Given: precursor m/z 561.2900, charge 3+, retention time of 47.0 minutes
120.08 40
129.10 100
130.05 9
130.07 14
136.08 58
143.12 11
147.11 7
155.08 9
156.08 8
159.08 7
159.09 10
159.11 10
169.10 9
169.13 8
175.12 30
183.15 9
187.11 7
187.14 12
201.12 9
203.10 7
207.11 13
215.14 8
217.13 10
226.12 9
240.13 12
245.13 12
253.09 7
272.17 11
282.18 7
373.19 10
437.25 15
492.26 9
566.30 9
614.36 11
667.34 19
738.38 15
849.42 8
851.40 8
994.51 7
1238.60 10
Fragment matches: 175.12 = y1 +R; 437.25 = y3 +YV; 566.30 = y4 +E; 667.34 = y5 +T; 738.38 = y6 +A; 994.51 = y8 +QQ; 1238.60 = y10 +PF; 187.11 = b2 +VS; 849.42 = y7-NH3; 169.10 = b2-H2O; 159.11 = a2; 217.13 = int PF-CO; 245.13 = int PF; 373.19 = int PFQ; 120.08 = F immonium; 136.08 = Y immonium
Best candidate: VSEKPFQQATEYVR - 0.99
PTMs: none; Molecular formula: C75H116N20O24; Calculated mass: 1680.8471 Da; Share of listed intensity explained: 46%; Bonds covered: 8 of 13; Termini: one end was not made by the enzyme; Order not shown by the fragments: V1-S2, E3-K4, P5-F6, Y12-V13

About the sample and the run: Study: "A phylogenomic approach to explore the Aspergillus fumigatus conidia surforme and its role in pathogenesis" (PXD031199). The sample: material: conidial surface peptides (trypsin shaving); medium: potato dextrose agar. Digestion protease: trypsin. MS/MS acquired on Q Exactive HF.